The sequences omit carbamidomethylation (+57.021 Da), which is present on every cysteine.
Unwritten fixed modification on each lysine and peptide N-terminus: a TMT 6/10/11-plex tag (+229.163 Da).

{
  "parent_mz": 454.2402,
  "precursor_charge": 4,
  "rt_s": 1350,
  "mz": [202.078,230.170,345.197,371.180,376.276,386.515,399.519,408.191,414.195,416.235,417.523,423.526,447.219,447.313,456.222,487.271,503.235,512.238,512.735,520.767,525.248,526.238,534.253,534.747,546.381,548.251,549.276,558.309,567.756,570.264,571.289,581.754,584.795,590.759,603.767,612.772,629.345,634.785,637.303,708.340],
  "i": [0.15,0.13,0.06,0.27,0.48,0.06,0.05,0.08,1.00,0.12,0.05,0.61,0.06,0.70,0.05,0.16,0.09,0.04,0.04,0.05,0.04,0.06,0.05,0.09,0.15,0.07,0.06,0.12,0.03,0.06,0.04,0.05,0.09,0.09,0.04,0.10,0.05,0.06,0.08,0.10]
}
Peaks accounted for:
whole tag	230.170
b(1)	345.197
y(1)	376.276
b(2)	416.235
y(2)	447.313
b(3)	487.271
y(3)	546.381
b(4)	558.309
y(10)-NH3++	584.795
b(5)	629.345
Rank 1: DAAAATTAAGAEVAK, carrying a calcium ion in place of two protons (+37.947 Da) at an undetermined site (prob. 90%)
Observed mass: 1812.932 Da

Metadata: The sample was taken from Chryseobacterium sp. P567. Sample conditions: strain: WX1; material: cells; time: 24 h; medium: doxycycline degradation medium. Proteolysis was carried out with trypsin. Measured on Orbitrap Exploris 480 (HCD).